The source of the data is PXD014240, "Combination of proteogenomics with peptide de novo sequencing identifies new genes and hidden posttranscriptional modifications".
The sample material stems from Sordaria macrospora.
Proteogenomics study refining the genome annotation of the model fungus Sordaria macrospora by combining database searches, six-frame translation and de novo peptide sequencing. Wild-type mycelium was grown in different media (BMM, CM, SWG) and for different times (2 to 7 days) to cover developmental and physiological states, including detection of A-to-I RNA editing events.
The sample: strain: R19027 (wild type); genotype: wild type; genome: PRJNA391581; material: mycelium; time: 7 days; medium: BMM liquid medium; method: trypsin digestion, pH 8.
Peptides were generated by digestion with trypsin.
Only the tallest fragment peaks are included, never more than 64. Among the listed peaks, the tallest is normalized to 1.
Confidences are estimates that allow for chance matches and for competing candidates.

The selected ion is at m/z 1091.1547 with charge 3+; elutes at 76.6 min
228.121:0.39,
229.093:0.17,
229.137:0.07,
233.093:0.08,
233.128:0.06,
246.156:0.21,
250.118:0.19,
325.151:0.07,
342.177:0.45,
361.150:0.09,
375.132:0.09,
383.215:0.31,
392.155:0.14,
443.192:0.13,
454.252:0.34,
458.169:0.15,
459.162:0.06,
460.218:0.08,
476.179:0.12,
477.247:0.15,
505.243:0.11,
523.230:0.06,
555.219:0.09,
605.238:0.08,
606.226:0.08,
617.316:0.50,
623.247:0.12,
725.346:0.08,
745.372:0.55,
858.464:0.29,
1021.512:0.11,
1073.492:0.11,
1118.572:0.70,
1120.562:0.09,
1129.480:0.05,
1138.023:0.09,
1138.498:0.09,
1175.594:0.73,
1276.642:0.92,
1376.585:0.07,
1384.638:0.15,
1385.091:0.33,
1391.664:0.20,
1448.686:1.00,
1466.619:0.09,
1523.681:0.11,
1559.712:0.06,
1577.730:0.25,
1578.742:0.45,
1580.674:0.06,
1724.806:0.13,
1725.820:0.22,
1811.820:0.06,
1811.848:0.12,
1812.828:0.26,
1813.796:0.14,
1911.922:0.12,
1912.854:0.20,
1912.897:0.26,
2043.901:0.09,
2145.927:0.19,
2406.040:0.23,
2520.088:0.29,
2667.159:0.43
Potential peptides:
1. INNYTFNMETMTSFEGDTGPYLQYAHAR, 99%
Modifications: none
Molecular formula: C144H207N37O47S2
Theoretical neutral mass: 3270.4386 Da
Error: +1.1 ppm
Explained intensity: 64%
Taxon: Sordaria macrospora
Measured neutral mass: 3270.442 Da
What each peak is:
228.121:0.39 = unassigned,
229.093:0.17 = int(NN),
229.137:0.07 = unassigned,
233.093:0.08 = int(TM),
233.128:0.06 = unassigned,
246.156:0.21 = y2,
250.118:0.19 = unassigned,
325.151:0.07 = b3-NH3,
342.177:0.45 = b3,
361.150:0.09 = unassigned,
375.132:0.09 = int(NME),
383.215:0.31 = y3,
392.155:0.14 = int(NNY),
443.192:0.13 = unassigned,
454.252:0.34 = y4,
458.169:0.15 = unassigned,
459.162:0.06 = unassigned,
460.218:0.08 = unassigned,
476.179:0.12 = int(NMET),
477.247:0.15 = a4,
505.243:0.11 = b4,
523.230:0.06 = unassigned,
555.219:0.09 = unassigned,
605.238:0.08 = unassigned,
606.226:0.08 = unassigned,
617.316:0.50 = y5,
623.247:0.12 = unassigned,
725.346:0.08 = unassigned,
745.372:0.55 = y6,
858.464:0.29 = y7,
1021.512:0.11 = y8,
1073.492:0.11 = unassigned,
1118.572:0.70 = y9,
1120.562:0.09 = unassigned,
1129.480:0.05 = unassigned,
1138.023:0.09 = unassigned,
1138.498:0.09 = unassigned,
1175.594:0.73 = y10,
1276.642:0.92 = y11,
1376.585:0.07 = unassigned,
1384.638:0.15 = unassigned,
1385.091:0.33 = unassigned,
1391.664:0.20 = y12,
1448.686:1.00 = y13,
1466.619:0.09 = unassigned,
1523.681:0.11 = unassigned,
1559.712:0.06 = y14-H2O,
1577.730:0.25 = y14,
1578.742:0.45 = y14 iso1,
1580.674:0.06 = unassigned,
1724.806:0.13 = y15,
1725.820:0.22 = y15 iso1,
1811.820:0.06 = unassigned,
1811.848:0.12 = y16,
1812.828:0.26 = unassigned,
1813.796:0.14 = unassigned,
1911.922:0.12 = unassigned,
1912.854:0.20 = unassigned,
1912.897:0.26 = y17,
2043.901:0.09 = y18,
2145.927:0.19 = unassigned,
2406.040:0.23 = unassigned,
2520.088:0.29 = unassigned,
2667.159:0.43 = unassigned